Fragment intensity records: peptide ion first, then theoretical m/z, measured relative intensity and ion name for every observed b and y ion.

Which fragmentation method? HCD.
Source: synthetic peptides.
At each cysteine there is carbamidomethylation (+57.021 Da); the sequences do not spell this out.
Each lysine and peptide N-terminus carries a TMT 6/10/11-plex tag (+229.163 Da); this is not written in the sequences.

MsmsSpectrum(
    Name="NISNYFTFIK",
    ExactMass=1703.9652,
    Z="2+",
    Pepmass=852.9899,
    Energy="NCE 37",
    mz_values=[344.213, 376.276, 457.297, 489.360, 544.329, 636.428, 658.372, 737.476, 821.435, 884.544, 968.504, 1047.608, 1069.552, 1161.651, 1216.620, 1248.683, 1329.704, 1361.767],
    intensity_values=[980, 1000, 480, 410, 330, 350, 550, 410, 500, 340, 360, 170, 310, 120, 200, 260, 160, 80],
    ann=["b1", "y1", "b2", "y2", "b3", "y3", "b4", "y4", "b5", "y5", "b6", "y6", "b7", "y7", "b8", "y8", "b9", "y9"]
)

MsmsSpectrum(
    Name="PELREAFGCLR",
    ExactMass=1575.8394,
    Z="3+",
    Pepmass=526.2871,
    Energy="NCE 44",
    mz_values=[175.119, 288.203, 327.223, 363.229, 427.750, 448.234, 456.266, 463.269, 505.255, 536.803, 561.298, 565.314, 569.350, 625.819, 645.329, 652.324, 701.871, 723.361, 852.403, 925.530],
    intensity_values=[1000, 83, 21, 104, 62, 42, 521, 83, 271, 42, 271, 125, 125, 21, 83, 167, 62, 188, 146, 42],
    ann=["y1", "y2", "b1", "b4^2+", "b5^2+", "y3", "b2", "b6^2+", "y4", "b7^2+", "y9^2+", "b8^2+", "b3", "y10^2+", "b9^2+", "y5", "b10^2+", "y6", "y7", "b6"]
)

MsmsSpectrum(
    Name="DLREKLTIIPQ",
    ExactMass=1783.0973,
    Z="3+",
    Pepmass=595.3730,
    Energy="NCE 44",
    mz_values=[147.076, 244.129, 307.695, 345.197, 357.213, 458.281, 550.845, 571.345, 585.868, 607.387, 614.382, 657.911, 684.429, 714.453, 743.425, 770.995],
    intensity_values=[580, 1000, 20, 320, 10, 30, 50, 20, 20, 130, 40, 440, 10, 150, 20, 20],
    ann=["y1", "y2", "b3^2+", "b1", "y3", "b2", "b5^2+", "y5", "y8^2+", "b6^2+", "b3", "b7^2+", "y6", "b8^2+", "b4", "b9^2+"]
)

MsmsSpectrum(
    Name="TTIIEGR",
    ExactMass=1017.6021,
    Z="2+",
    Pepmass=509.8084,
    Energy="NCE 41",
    mz_values=[175.119, 232.140, 331.218, 361.183, 432.266, 474.267, 545.350, 587.351, 658.434, 688.399, 787.476],
    intensity_values=[1000, 900, 150, 60, 500, 80, 660, 90, 260, 200, 160],
    ann=["y1", "y2", "b1", "y3", "b2", "y4", "b3", "y5", "b4", "y6", "b5"]
)

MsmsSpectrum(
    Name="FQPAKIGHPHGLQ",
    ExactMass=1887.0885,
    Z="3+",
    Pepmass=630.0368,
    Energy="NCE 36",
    mz_values=[147.076, 260.160, 317.182, 377.239, 454.241, 505.297, 515.826, 551.294, 572.368, 600.879, 669.408, 673.387, 692.407, 717.935, 745.374, 786.464, 814.975, 1030.645, 1200.750],
    intensity_values=[160, 20, 20, 170, 130, 210, 250, 240, 260, 500, 1000, 20, 30, 20, 10, 30, 10, 10, 20],
    ann=["y1", "y2", "y3", "b1", "y4", "b2", "b5^2+", "y5", "b6^2+", "b7^2+", "b8^2+", "b4", "y11^2+", "b9^2+", "y7", "b10^2+", "b11^2+", "b5", "b7"]
)

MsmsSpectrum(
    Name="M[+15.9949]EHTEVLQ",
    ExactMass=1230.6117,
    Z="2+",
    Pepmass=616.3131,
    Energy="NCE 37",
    mz_values=[147.076, 260.160, 372.681, 377.206, 437.202, 486.737, 506.248, 643.307, 744.355, 873.397, 972.466],
    intensity_values=[340, 200, 340, 30, 1000, 300, 40, 110, 20, 100, 50],
    ann=["y1", "y2", "b4^2+", "b1", "b5^2+", "b6^2+", "b2", "b3", "b4", "b5", "b6"]
)

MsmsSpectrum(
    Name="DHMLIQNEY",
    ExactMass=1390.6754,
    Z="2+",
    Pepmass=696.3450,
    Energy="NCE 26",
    mz_values=[182.081, 311.124, 345.197, 363.694, 420.236, 425.167, 482.256, 484.265, 541.287, 553.225, 605.808, 613.297, 666.309, 726.381, 779.393, 839.465, 967.523, 1081.566, 1210.609],
    intensity_values=[20, 20, 20, 320, 190, 100, 130, 390, 440, 100, 820, 310, 30, 770, 20, 1000, 500, 110, 20],
    ann=["y1", "y2", "b1", "b4^2+", "b5^2+", "y3", "b2", "b6^2+", "b7^2+", "y4", "b8^2+", "b3", "y5", "b4", "y6", "b5", "b6", "b7", "b8"]
)

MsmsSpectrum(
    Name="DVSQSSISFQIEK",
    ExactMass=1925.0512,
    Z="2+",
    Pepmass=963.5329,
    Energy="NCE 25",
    mz_values=[345.197, 376.276, 444.266, 505.318, 531.298, 618.402, 659.356, 746.388, 746.461, 833.420, 893.529, 946.504, 980.561, 1033.536, 1093.646, 1180.677, 1267.710, 1308.663, 1395.768, 1421.747, 1482.800, 1550.790, 1581.869],
    intensity_values=[620, 990, 700, 710, 340, 440, 500, 250, 300, 420, 340, 790, 1000, 360, 280, 470, 460, 370, 180, 320, 490, 390, 220],
    ann=["b1", "y1", "b2", "y2", "b3", "y3", "b4", "b5", "y4", "b6", "y5", "b7", "y6", "b8", "y7", "y8", "y9", "b10", "y10", "b11", "y11", "b12", "y12"]
)